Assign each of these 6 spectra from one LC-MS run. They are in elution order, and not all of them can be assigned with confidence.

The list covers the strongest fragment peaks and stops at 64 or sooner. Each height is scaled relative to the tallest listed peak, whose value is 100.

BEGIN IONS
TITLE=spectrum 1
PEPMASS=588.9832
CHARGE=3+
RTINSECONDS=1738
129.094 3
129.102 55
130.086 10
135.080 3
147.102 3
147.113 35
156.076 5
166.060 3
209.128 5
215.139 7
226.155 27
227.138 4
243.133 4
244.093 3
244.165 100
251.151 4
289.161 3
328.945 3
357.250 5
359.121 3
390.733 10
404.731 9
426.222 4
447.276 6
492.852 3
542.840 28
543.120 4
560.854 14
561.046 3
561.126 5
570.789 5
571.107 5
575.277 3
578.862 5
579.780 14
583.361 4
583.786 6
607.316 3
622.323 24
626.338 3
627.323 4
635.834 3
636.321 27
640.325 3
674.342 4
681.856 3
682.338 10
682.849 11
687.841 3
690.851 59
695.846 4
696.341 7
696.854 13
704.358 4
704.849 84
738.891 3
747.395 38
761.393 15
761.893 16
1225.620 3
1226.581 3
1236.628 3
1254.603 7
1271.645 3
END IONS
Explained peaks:
129.102: y_1-H2O
130.086: y_1-NH3
147.113: y_1
215.139: a_2
226.155: y_2-H2O
227.138: y_2-NH3
243.133: b_2
244.093: int EN
244.165: y_2
251.151: int LH
357.250: y_3
359.121: int NED
579.780: b_10^2
636.321: b_11^2
695.846: b_12-H2O^2
696.341: b_12-NH3^2
704.849: b_12^2
761.393: b_13^2
761.893: b_13^2 iso1
1254.603: b_11-NH3
1271.645: b_11
Best hit: LENEDRRSASLHLPK (very likely)

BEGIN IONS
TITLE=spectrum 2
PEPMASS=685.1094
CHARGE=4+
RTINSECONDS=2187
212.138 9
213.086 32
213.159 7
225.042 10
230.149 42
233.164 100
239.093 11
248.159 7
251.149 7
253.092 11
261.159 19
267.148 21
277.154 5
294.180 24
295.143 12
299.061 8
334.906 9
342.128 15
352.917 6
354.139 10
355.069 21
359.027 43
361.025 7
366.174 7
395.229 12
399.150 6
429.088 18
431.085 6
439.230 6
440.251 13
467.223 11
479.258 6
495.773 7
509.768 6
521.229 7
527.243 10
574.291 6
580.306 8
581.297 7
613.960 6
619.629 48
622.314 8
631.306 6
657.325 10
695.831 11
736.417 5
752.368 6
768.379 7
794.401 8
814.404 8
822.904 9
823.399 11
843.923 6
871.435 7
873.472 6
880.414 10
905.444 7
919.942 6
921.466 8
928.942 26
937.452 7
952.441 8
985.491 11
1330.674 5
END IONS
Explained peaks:
233.164: a_2
261.159: b_2
277.154: y_2-NH3
294.180: y_2
342.128: int PDE
354.139: int THD
366.174: int HDI
395.229: y_3
399.150: int PDEG
467.223: int LTHD
479.258: y_8-NH3^2
527.243: int PDEGK
574.291: b_10-H2O^2
622.314: b_16^3
657.325: y_11-NH3^2
736.417: y_6
752.368: b_13-H2O^2
873.472: y_7
1330.674: y_11
Best hit: FLPDEGKLQHLENELTHDIITKF (very likely)

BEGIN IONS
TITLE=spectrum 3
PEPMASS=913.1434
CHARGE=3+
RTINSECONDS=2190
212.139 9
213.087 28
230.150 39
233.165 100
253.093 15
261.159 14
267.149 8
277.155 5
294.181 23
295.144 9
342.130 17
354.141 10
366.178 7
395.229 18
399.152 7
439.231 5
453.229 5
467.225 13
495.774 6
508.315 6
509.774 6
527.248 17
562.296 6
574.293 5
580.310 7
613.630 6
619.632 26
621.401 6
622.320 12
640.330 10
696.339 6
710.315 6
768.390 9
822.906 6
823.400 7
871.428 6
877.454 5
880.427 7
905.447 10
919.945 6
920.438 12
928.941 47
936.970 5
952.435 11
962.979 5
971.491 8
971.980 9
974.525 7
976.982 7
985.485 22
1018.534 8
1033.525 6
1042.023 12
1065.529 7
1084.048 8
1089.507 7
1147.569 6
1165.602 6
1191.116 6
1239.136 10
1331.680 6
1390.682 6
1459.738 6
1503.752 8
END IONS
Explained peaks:
233.165: a_2
261.159: b_2
277.155: y_2-NH3
294.181: y_2
342.130: int PDE
354.141: int THD
366.178: int HDI
395.229: y_3
399.152: int PDEG
467.225: int LTHD
508.315: y_4
527.248: int PDEGK
574.293: b_10-H2O^2
621.401: y_5
640.330: int PDEGKL
974.525: y_8
1165.602: b_10
1239.136: y_21^2
1459.738: y_12
1503.752: b_13-H2O
Best hit: FLPDEGKLQHLENELTHDIITKF (very likely)

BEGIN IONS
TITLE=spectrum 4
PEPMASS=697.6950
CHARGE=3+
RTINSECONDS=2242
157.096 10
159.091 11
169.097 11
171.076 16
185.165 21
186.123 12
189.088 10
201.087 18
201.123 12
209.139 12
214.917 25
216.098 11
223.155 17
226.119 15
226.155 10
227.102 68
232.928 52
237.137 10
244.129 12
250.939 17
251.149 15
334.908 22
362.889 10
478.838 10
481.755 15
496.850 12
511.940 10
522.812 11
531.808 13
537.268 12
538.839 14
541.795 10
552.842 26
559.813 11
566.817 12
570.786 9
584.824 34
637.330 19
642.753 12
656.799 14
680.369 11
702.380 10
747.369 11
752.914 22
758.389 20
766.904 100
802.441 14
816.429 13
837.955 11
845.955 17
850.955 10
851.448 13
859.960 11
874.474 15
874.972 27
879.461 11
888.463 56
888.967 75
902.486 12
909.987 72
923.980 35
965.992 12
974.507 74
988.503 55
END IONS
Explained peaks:
157.096: b_2
216.098: int SGA
226.119: int VSG-H2O
227.102: y_2-H2O
244.129: int VSG
481.755: b_8^2
537.268: b_9-NH3^2
637.330: b_11-NH3^2
702.380: b_12^2
758.389: b_13-NH3^2
766.904: b_13^2
816.429: b_14^2
850.955: b_15-H2O^2
851.448: b_15-NH3^2
859.960: b_15^2
879.461: b_16-H2O^2
888.463: b_16^2
888.967: b_16^2 iso1
923.980: b_17^2
988.503: b_18^2
Best hit: VGHQRNNRQVTLEVSGAEP (near certain)

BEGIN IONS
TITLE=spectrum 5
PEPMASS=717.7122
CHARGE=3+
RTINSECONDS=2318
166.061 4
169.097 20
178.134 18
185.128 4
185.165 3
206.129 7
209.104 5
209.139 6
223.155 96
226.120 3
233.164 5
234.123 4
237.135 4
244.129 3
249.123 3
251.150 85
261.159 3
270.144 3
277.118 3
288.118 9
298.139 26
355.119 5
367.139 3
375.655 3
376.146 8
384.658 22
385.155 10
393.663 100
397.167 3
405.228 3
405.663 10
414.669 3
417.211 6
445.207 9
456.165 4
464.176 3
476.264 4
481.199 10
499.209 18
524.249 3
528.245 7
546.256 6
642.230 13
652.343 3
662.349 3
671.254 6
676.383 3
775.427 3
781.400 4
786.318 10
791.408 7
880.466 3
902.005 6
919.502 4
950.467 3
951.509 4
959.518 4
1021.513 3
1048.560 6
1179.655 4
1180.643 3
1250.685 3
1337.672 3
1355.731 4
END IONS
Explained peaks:
223.155: a_2
251.150: b_2
270.144: int TPA
298.139: int PAE
417.211: int FTPA
445.207: int PAEF
476.264: y_9^2
546.256: int PAEFT
662.349: y_6-H2O
775.427: y_7-H2O
880.466: y_8
951.509: y_9
1355.731: y_13
Best hit: HLPAEFTPAVHASLDKFLAS (toss-up)

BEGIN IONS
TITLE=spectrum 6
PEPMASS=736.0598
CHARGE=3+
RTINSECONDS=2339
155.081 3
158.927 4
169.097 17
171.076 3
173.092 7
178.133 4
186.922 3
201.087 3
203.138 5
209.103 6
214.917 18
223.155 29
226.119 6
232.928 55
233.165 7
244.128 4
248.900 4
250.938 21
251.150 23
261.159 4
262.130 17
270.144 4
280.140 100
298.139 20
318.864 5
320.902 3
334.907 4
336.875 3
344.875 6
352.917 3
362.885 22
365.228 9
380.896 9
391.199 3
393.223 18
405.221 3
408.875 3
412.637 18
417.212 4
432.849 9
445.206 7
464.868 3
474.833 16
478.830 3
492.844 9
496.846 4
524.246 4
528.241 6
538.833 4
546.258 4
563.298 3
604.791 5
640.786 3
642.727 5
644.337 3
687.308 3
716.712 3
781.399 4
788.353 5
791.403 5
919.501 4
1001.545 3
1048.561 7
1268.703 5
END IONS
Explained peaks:
203.138: y_2
262.130: b_3-H2O
270.144: int TPA
280.140: b_3
298.139: int PAE
365.228: a_4
391.199: int DKF
393.223: b_4
405.221: int PAVH
417.212: int FTPA
445.206: int PAEF
546.258: int PAEFT
1001.545: y_9
1268.703: y_12
Best hit: AAHLPAEFTPAVHASLDKFLA (very likely)

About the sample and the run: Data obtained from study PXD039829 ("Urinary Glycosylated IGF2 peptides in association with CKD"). The origin of the sample is Homo sapiens. Sample details: material: urine; method: CE-MS/MS, Orbitrap Velos, positive mode, HCD. Prep note: protease digestion skipped.